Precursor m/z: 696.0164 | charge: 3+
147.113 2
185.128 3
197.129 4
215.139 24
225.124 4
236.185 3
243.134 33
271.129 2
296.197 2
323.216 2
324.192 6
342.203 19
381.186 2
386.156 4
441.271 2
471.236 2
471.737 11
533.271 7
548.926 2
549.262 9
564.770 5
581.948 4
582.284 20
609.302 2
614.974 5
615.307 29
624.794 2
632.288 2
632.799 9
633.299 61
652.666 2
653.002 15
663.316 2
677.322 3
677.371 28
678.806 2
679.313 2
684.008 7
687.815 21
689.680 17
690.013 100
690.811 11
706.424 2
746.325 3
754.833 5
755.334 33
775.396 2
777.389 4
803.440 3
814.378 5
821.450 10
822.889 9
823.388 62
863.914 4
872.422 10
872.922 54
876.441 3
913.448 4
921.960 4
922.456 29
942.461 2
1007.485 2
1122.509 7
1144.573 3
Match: ELVVK[+8.0142]EDHGEQR[+10.0083]DQYGR[+10.0083]
Estimated confidence: confident, 99%
Modifications: a heavy SILAC label on K5, a heavy SILAC label on R12 and a heavy SILAC label on R17
Calculated monoisotopic mass: 2085.0234 Da
Error: +1.9 ppm
Cleavages seen: 11 of 16
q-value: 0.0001
Stretches of unproven order: G9-E10, Q11-D13, Q14-G16
Fragment matches: parent-18^3 690.01, y13^2 823.39, y10^2 633.30, y14^2 872.92, b2 243.13, y12^2 755.33, y15^3 615.31, y15^2 922.46, a2 215.14, y14^3 582.28, b3 342.20, y16^3 653.00, y11^2 690.81, y7^2 471.74, b7 821.45, y4 533.27, b3-18 324.19, y9^2 564.77, y13-18^2 814.38, y14-18^2 863.91, b2-18 225.12, b13^2 777.39, y15-18^2 913.45, y1 185.13, b7-18 803.44, y12-18^2 746.33, VK[+8.0142] internal 236.19, b10 1144.57, K[+8.0142]ED internal 381.19, b4 441.27, y7 942.46, b6 706.42

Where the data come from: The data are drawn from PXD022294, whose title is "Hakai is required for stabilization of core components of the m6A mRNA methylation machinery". The sample is from Drosophila melanogaster. Recorded for this sample: strain: S2R+; material: cells; silac mix: Hakai knockdown (heavy) vs lacZ control knockdown (light), forward. Digestion was done with trypsin. Fragmentation by HCD; spectra measured on Q Exactive Plus.